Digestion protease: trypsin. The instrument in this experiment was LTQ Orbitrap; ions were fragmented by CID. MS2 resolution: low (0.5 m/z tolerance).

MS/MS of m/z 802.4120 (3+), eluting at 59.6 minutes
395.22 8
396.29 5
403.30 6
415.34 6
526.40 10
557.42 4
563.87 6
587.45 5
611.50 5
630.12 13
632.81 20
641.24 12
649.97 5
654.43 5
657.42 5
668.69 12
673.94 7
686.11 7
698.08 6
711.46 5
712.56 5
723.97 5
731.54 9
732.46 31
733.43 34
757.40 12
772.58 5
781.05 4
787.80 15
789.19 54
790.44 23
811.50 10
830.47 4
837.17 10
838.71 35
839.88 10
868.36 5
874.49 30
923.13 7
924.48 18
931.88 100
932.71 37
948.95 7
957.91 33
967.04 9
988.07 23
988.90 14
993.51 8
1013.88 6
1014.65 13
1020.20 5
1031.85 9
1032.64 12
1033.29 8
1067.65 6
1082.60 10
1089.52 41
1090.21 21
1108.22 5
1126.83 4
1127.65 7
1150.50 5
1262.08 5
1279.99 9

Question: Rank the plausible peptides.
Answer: EVDSLDAVLEAHLPEAELAEVR
Match confidence: 0.99

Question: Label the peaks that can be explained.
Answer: 403.30: y_3, 587.45: y_5, 632.81: y_11++, 732.46: y_13++, 789.19: y_14++, 838.71: y_15++, 931.88: y_17++, 988.07: y_18++, 1031.85: y_19++, 1089.52: y_20++, 641.24: b_6-H2O, 811.50: b_8-H2O, 924.48: b_9-H2O, 526.40: y_14+++ or b_5-H2O

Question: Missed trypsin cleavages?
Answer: None present.

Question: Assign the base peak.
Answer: m/z 931.88: y_17++, the last 17 residues (DAVLEAHLPEAELAEVR), charge 2+.

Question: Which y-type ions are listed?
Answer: y3, y5, y11, y13, y14, y15, y17, y18, y19 and y20.